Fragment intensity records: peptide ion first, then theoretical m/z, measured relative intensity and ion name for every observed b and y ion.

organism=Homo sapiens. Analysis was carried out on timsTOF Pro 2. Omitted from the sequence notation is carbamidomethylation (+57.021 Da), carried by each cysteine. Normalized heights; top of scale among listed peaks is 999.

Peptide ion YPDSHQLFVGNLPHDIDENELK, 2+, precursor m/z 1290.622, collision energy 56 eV
[503.282] 999 [y(4)]
[600.241] 669 [b(5)]
[632.325] 417 [y(5)]
[728.300] 488 [b(6)]
[747.352] 543 [y(6)]
[841.384] 511 [b(7)]
[860.436] 417 [y(7)]
[975.463] 417 [y(8)]
[988.452] 322 [b(8)]
[1087.521] 999 [b(9)]
[1144.542] 322 [b(10)]
[1209.575] 692 [y(10)]
[1322.659] 535 [y(11)]
[1371.669] 614 [b(12)]
[1493.723] 889 [y(13)]
[1592.792] 165 [y(14)]

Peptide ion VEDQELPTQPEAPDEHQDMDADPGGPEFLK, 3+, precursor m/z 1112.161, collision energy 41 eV
[472.204] 999 [b(4)]
[690.382] 785 [y(6)]
[714.330] 597 [b(6)]
[811.383] 308 [b(7)]
[844.456] 364 [y(8)]
[999.431] 440 [y(18)^2]
[1040.490] 628 [b(9)]
[1147.997] 515 [y(21)^2]
[1311.077] 666 [y(24)^2]

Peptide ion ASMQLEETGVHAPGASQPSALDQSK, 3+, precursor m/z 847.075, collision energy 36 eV
[418.175] 412 [b(4)]
[423.222] 761 [y(8)^2]
[477.230] 567 [y(4)]
[531.260] 456 [b(5)]
[592.274] 912 [b(11)^2]
[643.323] 475 [y(13)^2]
[660.302] 500 [b(6)]
[747.371] 310 [y(15)^2]
[748.384] 616 [y(7)]
[789.345] 281 [b(7)]
[796.905] 388 [y(16)^2]
[825.416] 330 [y(17)^2]
[845.436] 567 [y(8)]
[847.894] 669 [b(17)^2]
[875.940] 378 [y(18)^2]
[890.392] 417 [b(8)]
[940.461] 373 [y(19)^2]
[947.414] 44 [b(9)]
[973.495] 456 [y(9)]
[1004.982] 819 [y(20)^2]
[1061.524] 286 [y(21)^2]
[1125.553] 548 [y(22)^2]
[1254.578] 44 [b(12)]
[1285.638] 999 [y(13)]
[1356.675] 257 [y(14)]